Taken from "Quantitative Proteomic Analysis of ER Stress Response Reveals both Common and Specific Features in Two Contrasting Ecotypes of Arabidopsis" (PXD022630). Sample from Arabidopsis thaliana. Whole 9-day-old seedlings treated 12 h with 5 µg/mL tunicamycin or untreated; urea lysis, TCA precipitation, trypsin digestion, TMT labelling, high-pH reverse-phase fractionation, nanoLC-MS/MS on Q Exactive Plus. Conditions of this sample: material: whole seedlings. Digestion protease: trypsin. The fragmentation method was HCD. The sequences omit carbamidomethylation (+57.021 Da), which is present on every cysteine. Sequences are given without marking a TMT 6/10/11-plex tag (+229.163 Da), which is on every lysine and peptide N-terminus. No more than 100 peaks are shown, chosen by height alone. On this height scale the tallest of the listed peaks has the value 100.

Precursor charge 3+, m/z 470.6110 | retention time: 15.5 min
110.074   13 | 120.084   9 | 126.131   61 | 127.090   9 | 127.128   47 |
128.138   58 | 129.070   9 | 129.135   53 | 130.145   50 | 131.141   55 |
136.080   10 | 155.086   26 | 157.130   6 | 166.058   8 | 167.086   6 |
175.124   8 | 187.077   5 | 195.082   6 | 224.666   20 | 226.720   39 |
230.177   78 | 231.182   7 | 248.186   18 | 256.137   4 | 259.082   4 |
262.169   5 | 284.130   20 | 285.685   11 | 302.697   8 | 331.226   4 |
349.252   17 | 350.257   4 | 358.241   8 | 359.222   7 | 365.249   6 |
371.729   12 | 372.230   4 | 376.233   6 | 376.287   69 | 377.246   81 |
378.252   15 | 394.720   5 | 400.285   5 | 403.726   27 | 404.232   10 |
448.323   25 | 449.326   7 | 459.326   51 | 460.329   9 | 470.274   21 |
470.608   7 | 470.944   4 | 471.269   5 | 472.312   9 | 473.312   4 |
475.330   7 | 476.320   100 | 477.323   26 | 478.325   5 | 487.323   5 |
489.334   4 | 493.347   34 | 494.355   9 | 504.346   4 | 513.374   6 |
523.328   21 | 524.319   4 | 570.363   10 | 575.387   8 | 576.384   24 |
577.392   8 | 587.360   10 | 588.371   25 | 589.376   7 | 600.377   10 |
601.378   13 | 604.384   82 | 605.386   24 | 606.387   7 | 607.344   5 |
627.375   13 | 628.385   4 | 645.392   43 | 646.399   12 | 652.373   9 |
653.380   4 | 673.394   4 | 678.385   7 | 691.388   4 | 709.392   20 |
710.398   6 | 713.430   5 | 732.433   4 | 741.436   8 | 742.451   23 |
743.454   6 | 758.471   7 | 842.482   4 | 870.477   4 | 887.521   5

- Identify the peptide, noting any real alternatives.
  FVQPGEM[+15.9949]K
Certainty: near certain, 99%

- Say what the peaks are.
  376.287 (y1), 523.328 (y2), 262.169 (y2(2+)), 652.373 (y3), 709.392 (y4), 403.726 (y5(2+)), 377.246 (b1), 476.320 (b2), 604.384 (b3), 758.471 (b5), 459.326 (y2-64), 588.371 (y3-64), 645.392 (y4-64), 691.388 (y4-18), 742.451 (y5-64), 371.729 (y5-64(2+)), 394.720 (y5-18(2+)), 587.360 (b3-17), 741.436 (b5-17), 870.477 (b6-17), 349.252 (a1), 448.323 (a2), 576.384 (a3), 470.608 (parent(3+)), 127.090 (internal PG-28), 155.086 (internal PG), 187.077 (internal GE), 284.130 (internal PGE), 120.084 (imm(F)), 230.177 (whole tag), 126.131 (reporter ion), 127.128 (reporter ion), 128.138 (reporter ion), 129.135 (reporter ion), 130.145 (reporter ion), 131.141 (reporter ion), 231.182 (whole tag iso1), 350.257 (a1 iso1), 372.230 (y5-64(2+) iso1), 378.252 (b1 iso1), 404.232 (y5(2+) iso1), 449.326 (a2 iso1), 460.329 (y2-64 iso1), 470.944 (parent(3+) iso1), 477.323 (b2 iso1), 478.325 (b2 iso2), 577.392 (a3 iso1), 589.376 (y3-64 iso1), 605.386 (b3 iso1), 606.387 (b3 iso2), 646.399 (y4-64 iso1), 653.380 (y3 iso1), 710.398 (y4 iso1), 743.454 (y5-64 iso1)

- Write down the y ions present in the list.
  y1, y2, y3, y4 and y5.